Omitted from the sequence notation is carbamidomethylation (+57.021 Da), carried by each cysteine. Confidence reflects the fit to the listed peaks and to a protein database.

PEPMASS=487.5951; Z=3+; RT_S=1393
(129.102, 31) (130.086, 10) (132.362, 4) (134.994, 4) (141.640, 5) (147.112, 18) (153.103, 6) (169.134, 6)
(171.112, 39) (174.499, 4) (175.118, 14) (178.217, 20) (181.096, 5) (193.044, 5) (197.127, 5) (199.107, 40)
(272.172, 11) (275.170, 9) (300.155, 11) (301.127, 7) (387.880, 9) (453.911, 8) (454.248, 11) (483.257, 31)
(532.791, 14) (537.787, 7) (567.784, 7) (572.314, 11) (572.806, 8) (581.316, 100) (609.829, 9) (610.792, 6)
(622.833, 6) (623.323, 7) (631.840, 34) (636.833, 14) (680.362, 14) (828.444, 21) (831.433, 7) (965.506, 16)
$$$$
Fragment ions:
- y1-H2O, 129.102
- y1-NH3, 130.086
- y1, 147.112
- int PV-CO, 169.134
- a2, 171.112
- b2-H2O, 181.096
- int PV, 197.127
- b2, 199.107
- y3, 275.170
- b3, 300.155
- int HY, 301.127
- y10^3, 387.880
- y12^3, 453.911
- y12^3 M+1, 454.248
- y8^2, 483.257
- y9^2, 532.791
- y10-NH3^2, 572.806
- y10^2, 581.316
- y11-H2O^2, 622.833
- y11-NH3^2, 623.323
- y11^2, 631.840
- y12^2, 680.362
- y7, 828.444
- y8, 965.506
Best match: TPTPVHYRPHGAK, probability 0.99
Molecular formula: C66H101N21O17; Precursor error: -3.4 ppm; Explained intensity: 77%; Bond coverage: 8 of 12; Species: Homo sapiens; Neutral mass: 1459.763 Da

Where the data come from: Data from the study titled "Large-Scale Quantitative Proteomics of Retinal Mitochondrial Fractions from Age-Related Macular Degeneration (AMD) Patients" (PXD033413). The biological source of the sample is Homo sapiens. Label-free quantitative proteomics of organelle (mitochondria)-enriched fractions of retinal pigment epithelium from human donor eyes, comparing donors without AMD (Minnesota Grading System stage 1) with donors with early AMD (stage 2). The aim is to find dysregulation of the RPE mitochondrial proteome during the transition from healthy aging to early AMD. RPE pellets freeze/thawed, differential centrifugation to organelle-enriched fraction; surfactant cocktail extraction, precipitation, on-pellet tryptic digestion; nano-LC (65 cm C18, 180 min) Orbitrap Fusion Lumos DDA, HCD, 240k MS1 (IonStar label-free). The sample: material: retinal pigment epithelium, organelle-enriched fraction; clinical group: early AMD (Minnesota Grading System stage 2). Digested with trypsin. Instrument = Orbitrap Fusion Lumos.